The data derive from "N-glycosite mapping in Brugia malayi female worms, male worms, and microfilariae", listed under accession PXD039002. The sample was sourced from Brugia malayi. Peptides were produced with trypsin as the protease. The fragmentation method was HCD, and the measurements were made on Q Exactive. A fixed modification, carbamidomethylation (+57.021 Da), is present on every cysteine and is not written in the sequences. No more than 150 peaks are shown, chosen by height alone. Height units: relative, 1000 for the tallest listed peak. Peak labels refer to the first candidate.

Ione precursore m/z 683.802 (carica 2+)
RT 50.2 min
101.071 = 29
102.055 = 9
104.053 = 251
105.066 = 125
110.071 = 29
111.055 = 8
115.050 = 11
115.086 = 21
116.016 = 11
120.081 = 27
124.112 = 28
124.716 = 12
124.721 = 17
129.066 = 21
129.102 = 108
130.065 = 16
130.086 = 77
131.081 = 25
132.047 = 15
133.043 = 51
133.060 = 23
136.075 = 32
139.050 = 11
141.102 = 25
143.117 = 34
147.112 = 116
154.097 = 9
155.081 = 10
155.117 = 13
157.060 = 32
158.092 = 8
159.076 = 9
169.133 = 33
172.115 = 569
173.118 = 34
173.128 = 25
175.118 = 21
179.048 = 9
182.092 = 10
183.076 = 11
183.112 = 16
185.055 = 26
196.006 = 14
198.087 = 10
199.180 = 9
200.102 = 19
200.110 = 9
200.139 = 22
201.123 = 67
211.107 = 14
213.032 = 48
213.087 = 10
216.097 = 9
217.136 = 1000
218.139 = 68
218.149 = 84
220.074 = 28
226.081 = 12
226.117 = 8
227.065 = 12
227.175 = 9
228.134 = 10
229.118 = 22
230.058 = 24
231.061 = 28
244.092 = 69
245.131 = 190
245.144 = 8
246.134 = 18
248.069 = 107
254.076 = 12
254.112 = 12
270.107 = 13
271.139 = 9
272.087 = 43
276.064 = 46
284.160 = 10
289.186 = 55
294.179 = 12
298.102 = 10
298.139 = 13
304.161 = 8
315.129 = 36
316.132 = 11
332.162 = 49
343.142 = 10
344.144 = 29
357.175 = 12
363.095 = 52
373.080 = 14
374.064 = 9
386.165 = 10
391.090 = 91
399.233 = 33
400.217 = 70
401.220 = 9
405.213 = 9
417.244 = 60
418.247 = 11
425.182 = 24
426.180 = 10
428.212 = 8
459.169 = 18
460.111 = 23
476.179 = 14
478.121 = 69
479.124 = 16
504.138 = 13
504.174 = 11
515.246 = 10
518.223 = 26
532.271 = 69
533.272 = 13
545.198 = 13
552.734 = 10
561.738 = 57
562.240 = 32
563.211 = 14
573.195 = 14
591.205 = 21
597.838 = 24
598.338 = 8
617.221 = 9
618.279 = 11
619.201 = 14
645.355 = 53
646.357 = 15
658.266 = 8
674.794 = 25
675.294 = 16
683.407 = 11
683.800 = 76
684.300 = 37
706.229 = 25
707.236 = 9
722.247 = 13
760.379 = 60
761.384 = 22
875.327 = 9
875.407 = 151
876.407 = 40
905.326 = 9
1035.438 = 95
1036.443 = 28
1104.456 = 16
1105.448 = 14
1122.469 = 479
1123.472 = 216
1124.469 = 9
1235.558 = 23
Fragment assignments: 101.071 -> imm(Q), 104.053 -> imm(M), 129.102 -> y1-H2O, 130.086 -> y1-NH3, 133.043 -> imm(C(cam)), 147.112 -> y1, 200.102 -> QA internal, 200.139 -> y2-H2O, 201.123 -> y2-NH3, 216.097 -> DQ-CO internal, 217.136 -> a2, 218.139 -> a2 13C, 218.149 -> y2, 220.074 -> SC-CO internal, 229.118 -> DL internal, 230.058 -> SC-H2O internal, 231.061 -> DD internal, 244.092 -> DQ internal, 245.131 -> b2, 246.134 -> b2 13C, 248.069 -> SC internal, 271.139 -> QAA internal, 276.064 -> CD internal, 289.186 -> y3, 315.129 -> DQA internal, 316.132 -> DQA internal 13C, 332.162 -> b3, 344.144 -> DDL internal, 357.175 -> LDQ internal, 363.095 -> SCD internal, 386.165 -> DQAA internal, 391.090 -> CDD internal, 399.233 -> y4-H2O, 400.217 -> y4-NH3, 401.220 -> y4-NH3 13C, 417.244 -> y4, 418.247 -> y4 13C, 428.212 -> LDQA internal, 459.169 -> DDLD internal, 476.179 -> ISCD internal, 478.121 -> SCDD internal, 479.124 -> SCDD internal 13C, 504.174 -> CDDL internal, 515.246 -> y5-NH3, 518.223 -> y9^2+, 532.271 -> y5, 533.272 -> y5 13C, 552.734 -> y10-H2O^2+, 561.738 -> y10^2+, 562.240 -> y10^2+ 13C, 618.279 -> y11^2+, 645.355 -> y6, 646.357 -> y6 13C, 674.794 -> precursor-H2O^2+, 675.294 -> precursor-H2O^2+ 13C, 683.800 -> precursor^2+, 684.300 -> precursor^2+ 13C, 722.247 -> b6, 760.379 -> y7, 761.384 -> y7 13C, 875.407 -> y8, 876.407 -> y8 13C, 1035.438 -> y9, 1036.443 -> y9 13C, 1104.456 -> y10-H2O, 1122.469 -> y10, 1123.472 -> y10 13C, 1124.469 -> y10 13C2, 1235.558 -> y11
Peptide call: MISCDDLDQAAK
Confidence: 0.99
Runners-up: n/a
Modified residues: only the fixed ones | Chemical formula: C54H91N15O22S2 | Explained intensity: 71% | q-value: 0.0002 | Protein: Succinate--CoA ligase [ADP-forming] subunit beta, mitochondrial (bma-suca-1, A0A0K0JDI4) | Residues whose order the peaks leave open: none